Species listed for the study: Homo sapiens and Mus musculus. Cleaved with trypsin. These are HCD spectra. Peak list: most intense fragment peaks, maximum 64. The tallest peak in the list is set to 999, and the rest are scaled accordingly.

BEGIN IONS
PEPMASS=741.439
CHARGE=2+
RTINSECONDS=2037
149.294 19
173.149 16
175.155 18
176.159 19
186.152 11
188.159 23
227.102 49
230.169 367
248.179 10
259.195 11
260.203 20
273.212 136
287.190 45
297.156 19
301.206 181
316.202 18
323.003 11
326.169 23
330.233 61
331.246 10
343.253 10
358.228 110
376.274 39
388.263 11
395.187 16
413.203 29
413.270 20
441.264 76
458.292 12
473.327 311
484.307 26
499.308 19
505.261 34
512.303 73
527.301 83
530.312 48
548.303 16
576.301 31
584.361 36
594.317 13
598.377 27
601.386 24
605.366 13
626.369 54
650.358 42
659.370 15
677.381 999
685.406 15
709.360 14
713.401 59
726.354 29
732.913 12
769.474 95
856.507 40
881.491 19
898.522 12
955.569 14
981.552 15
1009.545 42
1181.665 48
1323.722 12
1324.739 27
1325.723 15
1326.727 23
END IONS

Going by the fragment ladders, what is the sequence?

The precursor is at m/z 741.439, its charge is 2+, and its neutral mass is 1480.863 Da.

We read the y series from the C-terminus, starting from water plus a proton (19.018):
y1 376.274: +357.256 = K(+229.16)
y2 473.327: +97.053 = P
y3 601.386: +128.059 = Q
y5 769.474: +168.088 = a gap consistent with A + P
y6 856.507: +87.033 = S
y7 955.569: +99.062 = V
y9 1181.665: +226.096 = a gap consistent with E + P
End of the y ladder to MH+: 300.21 = A with the terminal +229.16

b series from the N-terminal end, starting value H+ (1.007):
b1 301.206: +300.199 = A with the terminal +229.16
b3 527.301: +226.095 = a gap consistent with E + P
b4 626.369: +99.068 = V
b5 713.401: +87.032 = S
b7 881.491: +168.090 = a gap consistent with A + P
b8 1009.545: +128.054 = Q
Delta mass, final b ion to full peptide (MH+ minus water): 454.32 = a gap consistent with K(+229.16) + P

Together the steps give [TMT6plex]-A(226.095 Da)VS(168.090 Da)QPK[TMT6plex], with each open stretch written as its mass.

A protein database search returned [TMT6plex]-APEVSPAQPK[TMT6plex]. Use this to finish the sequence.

PE weighs 226.095, for the gap of 226.095.
PA weighs 168.090, for the gap of 168.090.
Calculated mass 1480.866 Da; observed 1480.863 Da.

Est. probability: 0.99
Interpreted peaks:
cleaved tag	230.17
a1+	273.21
internal-PAQ	297.16
b1+	301.21
internal-PEV	326.17
y1+	376.27
internal-PEVS	413.20
y2+	473.33
a3+	499.31
b3+	527.30
y3-NH3+	584.36
a4+	598.38
y3+	601.39
b4+	626.37
a5+	685.41
b5+	713.40
y5+	769.47
y6+	856.51
b7+	881.49
y7+	955.57
a8+	981.55
b8+	1009.55
y9+	1181.67